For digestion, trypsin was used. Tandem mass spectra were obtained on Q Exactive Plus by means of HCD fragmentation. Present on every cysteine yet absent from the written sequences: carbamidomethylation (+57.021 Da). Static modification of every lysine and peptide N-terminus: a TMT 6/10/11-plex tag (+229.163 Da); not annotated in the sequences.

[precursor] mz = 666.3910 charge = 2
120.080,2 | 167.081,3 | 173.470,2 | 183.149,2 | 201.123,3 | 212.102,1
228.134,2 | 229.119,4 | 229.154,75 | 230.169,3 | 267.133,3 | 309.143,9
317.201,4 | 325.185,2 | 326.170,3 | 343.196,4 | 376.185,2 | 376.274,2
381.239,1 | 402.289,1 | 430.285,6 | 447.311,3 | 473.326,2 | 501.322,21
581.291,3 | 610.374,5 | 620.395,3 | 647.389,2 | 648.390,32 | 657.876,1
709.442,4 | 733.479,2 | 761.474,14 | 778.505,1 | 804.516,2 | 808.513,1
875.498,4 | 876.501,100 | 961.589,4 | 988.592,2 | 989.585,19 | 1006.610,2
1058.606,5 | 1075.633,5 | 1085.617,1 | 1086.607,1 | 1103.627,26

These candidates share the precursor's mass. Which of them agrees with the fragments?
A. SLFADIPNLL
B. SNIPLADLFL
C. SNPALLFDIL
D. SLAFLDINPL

SLAFLDINPL, listed as D. The number of matched b and y ions is 4 for A, 1 for B, 1 for C and 10 for D.

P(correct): 0.99
Fragment annotation: b6 (876.501), y2 (229.154), b4 (648.390), b8 (1103.627), b3 (501.322), b7 (989.585), b5 (761.474), b2 (430.285), a8 (1075.633), y3 (343.196), int LD (229.119), a7 (961.589), b1 (317.201), int LD-CO (201.123), y3-NH3 (326.170), intact tag (230.169), a4 (620.395), immonium F (120.080), int IN (228.134), a5 (733.479), int FLD (376.185), y3-H2O (325.185), a3 (473.326), b8-NH3 (1086.607), a2 (402.289), int NP (212.102), b8-H2O (1085.617), precursor-NH3²⁺ (657.876)